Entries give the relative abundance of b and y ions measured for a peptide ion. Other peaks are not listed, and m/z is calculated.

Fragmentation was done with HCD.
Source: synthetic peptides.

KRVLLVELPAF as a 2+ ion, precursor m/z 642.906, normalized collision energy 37
166.086 12 y1
237.123 17 y2
285.203 3 b2
305.724 1 b5 2+
334.176 64 y3
355.258 3 b6 2+
384.272 2 b3
419.779 6 b7 2+
447.260 4 y4
476.321 3 b8 2+
497.356 5 b4
524.847 1 b9 2+
610.440 12 b5
709.508 13 b6
838.551 100 b7
951.635 37 b8
1119.725 2 b10

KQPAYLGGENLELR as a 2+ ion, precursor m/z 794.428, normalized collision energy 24
175.119 5 y1
257.161 14 b2
288.203 5 y2
666.351 43 y12 2+
730.381 14 y13 2+
887.458 24 y8
1000.542 14 y9
1163.605 10 y10
1331.695 100 y12

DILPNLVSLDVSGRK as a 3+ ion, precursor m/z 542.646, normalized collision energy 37
224.137 2 y4 2+
229.118 63 b2
273.672 4 y5 2+
342.202 3 b3
360.235 6 y3
431.243 6 y8 2+
447.267 24 y4
480.777 4 y9 2+
537.319 6 y10 2+
546.336 30 y5
594.341 7 y11 2+
642.867 28 y12 2+
661.363 30 y6
699.409 7 y13 2+
740.412 2 b14 2+
774.447 19 y7
861.479 100 y8
960.547 50 y9
1073.631 21 y10
1187.674 13 y11

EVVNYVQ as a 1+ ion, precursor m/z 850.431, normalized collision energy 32
147.076 73 y1
229.118 80 b2
246.145 43 y2
328.187 33 b3
442.230 59 b4
605.293 100 b5